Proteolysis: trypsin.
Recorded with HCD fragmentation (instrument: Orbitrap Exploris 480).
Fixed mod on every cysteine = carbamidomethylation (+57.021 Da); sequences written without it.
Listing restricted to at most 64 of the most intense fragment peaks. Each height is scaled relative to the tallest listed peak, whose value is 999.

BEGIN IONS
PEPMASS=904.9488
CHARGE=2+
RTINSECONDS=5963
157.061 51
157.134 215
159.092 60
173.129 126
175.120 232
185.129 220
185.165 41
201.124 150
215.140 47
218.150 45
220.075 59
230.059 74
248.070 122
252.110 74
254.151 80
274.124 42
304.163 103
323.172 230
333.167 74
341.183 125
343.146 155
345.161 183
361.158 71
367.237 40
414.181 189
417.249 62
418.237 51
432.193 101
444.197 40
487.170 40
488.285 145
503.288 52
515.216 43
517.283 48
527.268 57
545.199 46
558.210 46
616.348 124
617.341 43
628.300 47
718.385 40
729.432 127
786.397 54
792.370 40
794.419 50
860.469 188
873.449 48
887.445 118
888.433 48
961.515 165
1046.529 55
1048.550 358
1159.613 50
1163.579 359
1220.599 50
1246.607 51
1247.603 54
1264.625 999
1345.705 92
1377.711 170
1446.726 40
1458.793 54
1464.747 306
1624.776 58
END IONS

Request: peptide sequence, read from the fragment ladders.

The precursor ion (m/z 904.9488, charge 2+) has a neutral mass of 1807.883 Da.

y series read C-terminus first; origin at water plus a proton (19.018):
y1 175.120: +156.102 = R
y2 304.163: +129.043 = E
y3 417.249: +113.086 = L/I
y4 488.285: +71.036 = A
y5 616.348: +128.063 = Q
y6 729.432: +113.084 = L/I
y7 860.469: +131.037 = M
y8 961.515: +101.046 = T
y9 1048.550: +87.035 = S
y10 1163.579: +115.029 = D
y11 1264.625: +101.046 = T
y12 1377.711: +113.086 = L/I
y13 1464.747: +87.036 = S
y14 1624.776: +160.029 = C(+57.02)
Interval from the last y ion to the full peptide (MH+): 184.11 = a gap that fits A + L/I (order open)

b series (read from the N-terminus; start 1.007, a proton):
b2 185.129: +184.122 = a gap that fits A + L/I (order open)
b3 345.161: +160.032 = C(+57.02)
b4 432.193: +87.032 = S

Partial sequence: <184.122>CSLTDSTMLQALER. L is written for L/I.

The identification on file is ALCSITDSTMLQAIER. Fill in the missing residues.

184.122 Da is AL, whose residues add up to 184.121.
Calculated mass 1807.881 Da; observed 1807.883 Da.

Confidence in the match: secure, 99%
Marked peaks: {"175.12": "y1+", "304.16": "y2+", "417.25": "y3+", "488.29": "y4+", "616.35": "y5+", "729.43": "y6+", "860.47": "y7+", "961.52": "y8+", "1048.55": "y9+", "1163.58": "y10+", "1264.63": "y11+", "1377.71": "y12+", "1464.75": "y13+", "1624.78": "y14+", "185.13": "b2+", "345.16": "b3+", "432.19": "b4+", "1246.61": "y11-H2O+", "1247.60": "y11-NH3+", "1446.73": "y13-H2O+", "414.18": "b4-H2O+", "527.27": "b5-H2O+", "157.13": "a2+", "173.13": "SI-CO internal", "201.12": "SI internal", "215.14": "IT internal", "220.08": "CS-CO internal", "230.06": "CS-H2O internal", "248.07": "CS internal", "274.12": "LC internal", "343.15": "LCS-H2O internal", "361.16": "LCS internal"}